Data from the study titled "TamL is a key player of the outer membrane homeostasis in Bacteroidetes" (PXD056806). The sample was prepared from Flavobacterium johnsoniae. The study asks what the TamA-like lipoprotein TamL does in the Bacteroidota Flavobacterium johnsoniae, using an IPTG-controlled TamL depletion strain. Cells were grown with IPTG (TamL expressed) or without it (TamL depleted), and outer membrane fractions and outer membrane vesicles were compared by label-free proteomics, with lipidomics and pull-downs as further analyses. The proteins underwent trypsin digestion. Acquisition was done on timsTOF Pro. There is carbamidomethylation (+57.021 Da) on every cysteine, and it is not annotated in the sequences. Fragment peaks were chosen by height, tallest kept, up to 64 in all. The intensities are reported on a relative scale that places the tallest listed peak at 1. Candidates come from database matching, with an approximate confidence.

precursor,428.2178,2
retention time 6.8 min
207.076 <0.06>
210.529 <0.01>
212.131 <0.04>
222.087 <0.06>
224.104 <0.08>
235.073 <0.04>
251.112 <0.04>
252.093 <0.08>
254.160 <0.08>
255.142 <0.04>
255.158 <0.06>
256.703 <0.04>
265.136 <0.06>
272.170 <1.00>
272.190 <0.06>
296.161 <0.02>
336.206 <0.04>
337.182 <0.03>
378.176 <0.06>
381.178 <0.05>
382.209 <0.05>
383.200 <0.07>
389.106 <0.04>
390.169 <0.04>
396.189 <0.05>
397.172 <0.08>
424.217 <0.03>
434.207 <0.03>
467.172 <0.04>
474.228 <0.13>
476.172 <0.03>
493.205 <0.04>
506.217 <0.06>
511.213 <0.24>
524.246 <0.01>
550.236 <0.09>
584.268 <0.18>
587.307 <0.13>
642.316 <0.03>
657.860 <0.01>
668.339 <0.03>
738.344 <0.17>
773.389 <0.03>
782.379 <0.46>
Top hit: YSVSFPR
How sure: 0.40
Observed mass: 854.421 Da
Peak labels:
y2: 272.17
b5: 584.27
y2-H2O: 254.16
y2-NH3: 255.14